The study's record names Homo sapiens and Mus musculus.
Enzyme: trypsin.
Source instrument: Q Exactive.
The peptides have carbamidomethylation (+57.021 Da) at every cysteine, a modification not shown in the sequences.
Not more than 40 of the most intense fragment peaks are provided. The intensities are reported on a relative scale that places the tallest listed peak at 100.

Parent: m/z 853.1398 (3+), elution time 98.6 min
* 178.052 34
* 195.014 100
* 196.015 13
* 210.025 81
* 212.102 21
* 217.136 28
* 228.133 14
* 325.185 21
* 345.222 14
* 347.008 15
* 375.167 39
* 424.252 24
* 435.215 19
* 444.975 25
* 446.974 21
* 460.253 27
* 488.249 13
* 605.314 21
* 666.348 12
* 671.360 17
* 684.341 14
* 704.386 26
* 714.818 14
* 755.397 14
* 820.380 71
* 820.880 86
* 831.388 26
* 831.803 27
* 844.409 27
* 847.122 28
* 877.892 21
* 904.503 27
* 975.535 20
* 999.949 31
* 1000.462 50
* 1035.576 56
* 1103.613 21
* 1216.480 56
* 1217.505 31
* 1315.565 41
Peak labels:
1035.58: y21^2
375.17: b4
847.12: precursor-18^3
460.25: a5
831.80: precursor-64^3
904.50: y10
704.39: y8
424.25: b5-64
605.31: y7
1103.61: y12
975.54: y11
435.22: y5
671.36: b13^2
228.13: b3
488.25: b5
Likeliest peptide: GGIM[Oxidation]LPEKSQGKVLQATVVAVGSGSK (confidence 0.90)
Mods: oxidation on M4; Calculated monoisotopic mass: 2556.3945 Da; Explained intensity: 30%; Cleavages seen: 10 of 25; Source protein: 10 kDa heat shock protein, mitochondrial (HSPE1, P61604); Location: 29-54; Organism: Homo sapiens; Order taken from the database: G1-I3, P6-V13, T17-V18, A20-V21, G22-K26